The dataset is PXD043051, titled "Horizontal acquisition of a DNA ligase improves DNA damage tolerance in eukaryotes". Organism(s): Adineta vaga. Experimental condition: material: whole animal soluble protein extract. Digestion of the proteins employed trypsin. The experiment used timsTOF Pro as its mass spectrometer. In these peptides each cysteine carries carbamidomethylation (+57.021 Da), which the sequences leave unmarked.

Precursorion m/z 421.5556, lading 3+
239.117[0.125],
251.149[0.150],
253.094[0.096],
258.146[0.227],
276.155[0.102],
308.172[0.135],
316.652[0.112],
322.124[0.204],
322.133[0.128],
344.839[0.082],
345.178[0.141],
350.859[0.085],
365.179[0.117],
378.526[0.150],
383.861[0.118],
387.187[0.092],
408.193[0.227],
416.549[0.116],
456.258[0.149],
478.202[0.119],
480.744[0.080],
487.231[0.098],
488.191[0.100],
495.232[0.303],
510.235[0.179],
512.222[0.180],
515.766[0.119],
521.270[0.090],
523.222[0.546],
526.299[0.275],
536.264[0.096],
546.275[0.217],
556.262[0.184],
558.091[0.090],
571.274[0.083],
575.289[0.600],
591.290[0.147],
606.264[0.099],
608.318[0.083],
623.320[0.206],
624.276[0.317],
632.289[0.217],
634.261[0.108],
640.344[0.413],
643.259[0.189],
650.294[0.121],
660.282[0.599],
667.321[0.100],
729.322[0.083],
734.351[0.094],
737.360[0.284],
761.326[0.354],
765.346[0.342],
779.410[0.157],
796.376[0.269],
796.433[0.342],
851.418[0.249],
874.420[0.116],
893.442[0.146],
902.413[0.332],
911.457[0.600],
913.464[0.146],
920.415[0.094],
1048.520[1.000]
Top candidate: ITHDGVNHIEK - very high
Monoisotopic mass: 1261.6415 Da
Mass error: +2.7 ppm
Intensity explained: 36%
Cleavages seen: 8 of 10
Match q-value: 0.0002
Precursor neutral mass: 1261.645 Da
Order taken from the database: G5-V6, E10-K11
Ions assigned: 1048.520 y9 | 575.289 y10(2+) | 911.457 y8 | 640.344 y5 | 796.433 y7 | 737.360 b7 | 526.299 y4 | 258.146 y2-H2O | 623.320 b6 | 779.410 y7-NH3 | 893.442 y8-H2O | 515.766 y9-H2O(2+) | 383.861 y10(3+) | 874.420 b8 | 276.155 y2